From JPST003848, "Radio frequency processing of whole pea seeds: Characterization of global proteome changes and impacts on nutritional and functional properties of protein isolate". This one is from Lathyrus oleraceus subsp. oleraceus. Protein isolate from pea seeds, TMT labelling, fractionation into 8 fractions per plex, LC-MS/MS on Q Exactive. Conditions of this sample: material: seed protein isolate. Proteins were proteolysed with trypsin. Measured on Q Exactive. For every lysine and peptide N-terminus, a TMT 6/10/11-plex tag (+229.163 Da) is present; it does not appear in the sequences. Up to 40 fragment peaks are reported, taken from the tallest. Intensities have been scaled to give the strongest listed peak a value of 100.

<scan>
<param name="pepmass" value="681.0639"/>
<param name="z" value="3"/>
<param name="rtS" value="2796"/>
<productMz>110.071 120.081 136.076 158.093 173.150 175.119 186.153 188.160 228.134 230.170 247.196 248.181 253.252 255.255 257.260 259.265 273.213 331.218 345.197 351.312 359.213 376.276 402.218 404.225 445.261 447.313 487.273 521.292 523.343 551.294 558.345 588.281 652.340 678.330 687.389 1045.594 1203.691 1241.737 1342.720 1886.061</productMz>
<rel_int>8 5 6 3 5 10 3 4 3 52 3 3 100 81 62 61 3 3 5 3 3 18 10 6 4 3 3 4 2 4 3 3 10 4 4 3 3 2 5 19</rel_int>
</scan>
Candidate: TNLELESYKEK
Chance of being right: 90%
Modified residues: only the fixed ones | Error: -0.6 ppm | Share of listed intensity explained: 17% | Cleavages seen: 5 of 10 | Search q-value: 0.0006 | From protein: TATA-binding protein (KIW84_015806, A0A9D5H0W8) | Residues: 45-55
Peak identities: Imm-Y = 136.076; intact tag = 230.170; b1 = 331.218; y1 = 376.276; b2 = 445.261; b3 = 558.345; b4 = 687.389